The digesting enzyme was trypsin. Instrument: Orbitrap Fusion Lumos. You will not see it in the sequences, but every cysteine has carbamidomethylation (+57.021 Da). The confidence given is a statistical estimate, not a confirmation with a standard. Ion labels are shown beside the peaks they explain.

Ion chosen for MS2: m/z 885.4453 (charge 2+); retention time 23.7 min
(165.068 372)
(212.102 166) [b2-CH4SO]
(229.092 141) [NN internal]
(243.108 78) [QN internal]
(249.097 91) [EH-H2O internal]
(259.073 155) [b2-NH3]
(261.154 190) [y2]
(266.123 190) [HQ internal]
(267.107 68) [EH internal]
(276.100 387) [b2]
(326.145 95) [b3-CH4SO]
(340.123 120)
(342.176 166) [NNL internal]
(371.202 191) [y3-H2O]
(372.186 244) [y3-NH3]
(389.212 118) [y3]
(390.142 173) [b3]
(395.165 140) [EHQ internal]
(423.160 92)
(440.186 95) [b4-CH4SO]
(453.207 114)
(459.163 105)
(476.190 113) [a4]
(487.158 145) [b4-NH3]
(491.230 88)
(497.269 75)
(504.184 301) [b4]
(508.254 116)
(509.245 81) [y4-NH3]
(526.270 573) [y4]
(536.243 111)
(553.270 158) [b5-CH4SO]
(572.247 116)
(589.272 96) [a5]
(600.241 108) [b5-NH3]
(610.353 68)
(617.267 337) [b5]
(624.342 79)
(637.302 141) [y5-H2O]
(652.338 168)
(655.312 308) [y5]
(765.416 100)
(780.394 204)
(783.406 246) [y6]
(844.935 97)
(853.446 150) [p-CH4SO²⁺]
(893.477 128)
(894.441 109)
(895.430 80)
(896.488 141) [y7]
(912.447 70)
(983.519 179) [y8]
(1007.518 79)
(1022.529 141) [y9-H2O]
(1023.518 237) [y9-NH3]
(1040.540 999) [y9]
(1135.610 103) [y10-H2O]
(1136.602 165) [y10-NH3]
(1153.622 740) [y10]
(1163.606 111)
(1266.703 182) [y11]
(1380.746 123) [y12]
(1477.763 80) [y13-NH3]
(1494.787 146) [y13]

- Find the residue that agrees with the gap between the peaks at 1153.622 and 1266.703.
  The gap equals 113.081 and corresponds to leucine or isoleucine (L/I), which has a residue mass of 113.084.

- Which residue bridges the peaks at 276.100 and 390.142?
  The two peaks differ by 114.042; this matches asparagine (N), residue mass 114.043.

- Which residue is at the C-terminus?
  Lysine (K).

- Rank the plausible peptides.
  M[Oxidation]QNNLLGSLKEHQNK
Chance of being right: 0.99
Next best: none

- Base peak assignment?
  m/z 1040.540 is due to y9, that is, the last 9 residues (GSLKEHQNK), charge 1+.

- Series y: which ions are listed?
  y2, y3, y4, y5, y6, y7, y8, y9, y10, y11, y12 and y13.

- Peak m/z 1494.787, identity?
  The signal at m/z 1494.787 is annotated y13: the last 13 residues (NNLLGSLKEHQNK), charge 1+.

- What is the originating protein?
  Anti-sigma-factor antagonist (Fjoh_3137, A5FF71), residues 9 to 23.